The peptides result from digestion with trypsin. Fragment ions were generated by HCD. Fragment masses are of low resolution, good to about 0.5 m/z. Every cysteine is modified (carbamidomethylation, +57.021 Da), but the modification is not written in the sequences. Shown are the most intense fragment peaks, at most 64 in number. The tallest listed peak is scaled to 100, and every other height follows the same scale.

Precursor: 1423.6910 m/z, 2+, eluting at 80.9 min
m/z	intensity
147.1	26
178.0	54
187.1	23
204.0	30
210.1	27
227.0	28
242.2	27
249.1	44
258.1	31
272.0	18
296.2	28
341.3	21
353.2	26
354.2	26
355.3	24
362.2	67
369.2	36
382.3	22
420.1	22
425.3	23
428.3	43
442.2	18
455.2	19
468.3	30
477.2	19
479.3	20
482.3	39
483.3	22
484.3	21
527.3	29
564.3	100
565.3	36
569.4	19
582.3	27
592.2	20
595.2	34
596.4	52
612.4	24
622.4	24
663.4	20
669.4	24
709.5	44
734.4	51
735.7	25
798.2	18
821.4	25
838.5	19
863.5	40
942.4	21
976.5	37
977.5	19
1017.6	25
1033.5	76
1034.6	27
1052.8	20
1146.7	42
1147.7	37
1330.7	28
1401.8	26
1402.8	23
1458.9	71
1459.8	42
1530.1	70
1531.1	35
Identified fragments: y1 +K (147.1), y4 +SGA (362.2), y5 +D (477.2), y6 +S (564.3), y7 +V (663.4), y8 +A (734.4), y9 +E (863.5), y10 +L (976.5), y11 +G (1033.5), y12 +L (1146.7), y15 +PGT (1401.8), y16 +G (1458.9), b6 (527.3), b7-H2O (622.4), b8-H2O (709.5), a3 (258.1), a7 (612.4), y6 iso1 (565.3), y10 iso1 (977.5), y11 iso1 (1034.6), y12 iso1 (1147.7), y15 iso1 (1402.8), y16 iso1 (1459.8)
Top hit: VGEAGLLSVDCSEAGPGTLGLEAVSDSGAK
Match confidence: 90%
PTMs: only the fixed ones
Molecular formula: C118H196N32O47S
Matched intensity: 44%
Backbone bonds with an ion: 13 of 29
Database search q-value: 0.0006
Order taken from the database: V1-L6, L7-A14, P16-T18, S27-A29